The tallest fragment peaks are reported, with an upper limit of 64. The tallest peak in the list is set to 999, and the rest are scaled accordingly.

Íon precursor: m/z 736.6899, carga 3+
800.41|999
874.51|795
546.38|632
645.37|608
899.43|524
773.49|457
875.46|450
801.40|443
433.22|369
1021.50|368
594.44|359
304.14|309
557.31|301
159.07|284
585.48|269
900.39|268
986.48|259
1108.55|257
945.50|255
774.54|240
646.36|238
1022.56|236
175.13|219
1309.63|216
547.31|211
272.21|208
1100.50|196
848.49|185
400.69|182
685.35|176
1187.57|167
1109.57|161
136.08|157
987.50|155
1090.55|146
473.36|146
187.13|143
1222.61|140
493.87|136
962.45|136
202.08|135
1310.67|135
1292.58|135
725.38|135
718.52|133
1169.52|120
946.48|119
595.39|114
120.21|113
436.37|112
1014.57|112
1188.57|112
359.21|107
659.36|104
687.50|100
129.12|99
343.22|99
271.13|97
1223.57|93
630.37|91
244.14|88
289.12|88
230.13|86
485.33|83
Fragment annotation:
m/z 120.21: imm F
m/z 129.12: a1
m/z 175.13: y1
m/z 244.14: a2
m/z 272.21: b2
m/z 304.14: y2
m/z 343.22: b6^2+
m/z 400.69: b7^2+
m/z 433.22: y3
m/z 493.87: b9^2+
m/z 546.38: y4
m/z 547.31: y4 isotope
m/z 557.31: b5
m/z 585.48: b11-H2O^2+
m/z 594.44: b11^2+
m/z 645.37: y5
m/z 646.36: y5 isotope
m/z 685.35: b6
m/z 718.52: b13^2+
m/z 773.49: y6
m/z 774.54: y6 isotope
m/z 800.41: b7
m/z 801.40: b7 isotope
m/z 874.51: y7
m/z 875.46: y7 isotope
m/z 899.43: b8
m/z 900.39: b8 isotope
m/z 986.48: b9
m/z 987.50: b9 isotope
m/z 1021.50: y8
m/z 1022.56: y8 isotope
m/z 1090.55: y9-H2O
m/z 1100.50: b10
m/z 1108.55: y9
m/z 1109.57: y9 isotope
m/z 1169.52: b11-H2O
m/z 1187.57: b11
m/z 1188.57: b11 isotope
m/z 1222.61: y10
m/z 1223.57: y10 isotope
m/z 1292.58: y11-NH3
m/z 1309.63: y11
m/z 1310.67: y11 isotope
Sequences that fit:
1. RDLGDQDVSNSFTQVLEER [very high]
PTMs: none; Molecular formula: C91H146N28O36; Bond coverage: 15 of 18; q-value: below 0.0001; Protein: NEDD4-binding protein 3 (N4bp3, Q8C7U1); Protein positions: 264-282; Protein's organism: Mus musculus

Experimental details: The sample originates from Mus musculus. Recorded for this sample: strain: TX1072 female embryonic stem cell line or derived clone; material: embryonic stem cell nuclear extract; extract: anti-FLAG immunoprecipitation, on-bead digest. The protease used was trypsin. Fragmentation: HCD; instrument: Orbitrap Fusion. MS2 resolution: low (0.5 m/z tolerance).